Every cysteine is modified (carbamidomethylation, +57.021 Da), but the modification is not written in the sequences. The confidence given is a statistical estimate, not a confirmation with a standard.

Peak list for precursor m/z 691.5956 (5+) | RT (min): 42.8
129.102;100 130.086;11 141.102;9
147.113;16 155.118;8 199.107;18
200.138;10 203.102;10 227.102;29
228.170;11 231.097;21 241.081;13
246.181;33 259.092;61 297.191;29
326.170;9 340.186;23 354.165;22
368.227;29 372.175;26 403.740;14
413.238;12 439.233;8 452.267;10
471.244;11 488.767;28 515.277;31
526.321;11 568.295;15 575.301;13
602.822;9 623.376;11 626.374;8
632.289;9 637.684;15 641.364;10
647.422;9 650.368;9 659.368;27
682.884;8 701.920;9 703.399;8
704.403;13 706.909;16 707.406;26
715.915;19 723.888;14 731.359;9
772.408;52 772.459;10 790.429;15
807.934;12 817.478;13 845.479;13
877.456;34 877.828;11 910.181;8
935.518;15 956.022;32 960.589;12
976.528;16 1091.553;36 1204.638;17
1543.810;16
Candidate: EEIVKKPPPPTTLIPAKAPEIIDVSSKAEEVK, probability 0.99
PTMs: none; Matched intensity: 85%; Protein match: Titin (TTN, Q8WZ42); Residues: 9934-9965; Organism: Homo sapiens; Measured neutral mass: 3452.942 Da; Order not shown by the fragments: K5-T12, P15-K17, E20-I21, A28-E30
Fragment annotation:
- 147.11: y1
- 246.18: y2
- 575.30: y5
- 703.40: y6
- 790.43: y7
- 877.46: y8
- 439.23: y8²⁺
- 976.53: y9
- 488.77: y9²⁺
- 1091.55: y10
- 1204.64: y11
- 602.82: y11²⁺
- 723.89: y13²⁺
- 1543.81: y14
- 772.41: y14²⁺
- 515.28: y14³⁺
- 807.93: y15²⁺
- 956.02: y18²⁺
- 637.68: y18³⁺
- 259.09: b2
- 372.18: b3
- 471.24: b4
- 659.37: b12²⁺
- 715.92: b13²⁺
- 772.46: b14²⁺
- 129.10: y1-H2O
- 130.09: y1-NH3
- 228.17: y2-H2O
- 241.08: b2-H2O
- 354.17: b3-H2O
- 403.74: b7-H2O²⁺
- 452.27: b8-H2O²⁺
- 650.37: b12-H2O²⁺
- 706.91: b13-H2O²⁺
- 707.41: b13-NH3²⁺
- 231.10: a2
- 199.11: internal PT
- 200.14: internal AK
- 203.10: internal TT
- 227.10: internal PE
- 297.19: internal PAK
- 340.19: internal PEI
- 368.23: internal PAKA
- 413.24: internal PTTL
- 526.32: internal PTTLI
- 568.30: internal PEIID
- 623.38: internal PPTTLI

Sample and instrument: The sample was obtained from Homo sapiens. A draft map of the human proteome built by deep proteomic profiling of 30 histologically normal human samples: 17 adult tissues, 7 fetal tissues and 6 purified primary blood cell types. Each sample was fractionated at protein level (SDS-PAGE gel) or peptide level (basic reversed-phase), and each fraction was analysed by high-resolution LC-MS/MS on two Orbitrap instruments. The sample: clinical group: histologically normal; time: fetal; material: heart; extract: basic reversed-phase peptide fractionation; method: basic reversed-phase fractionation, LTQ Orbitrap Elite; fraction: 12. Cleavage enzyme: trypsin. Note that fragmentation was by HCD.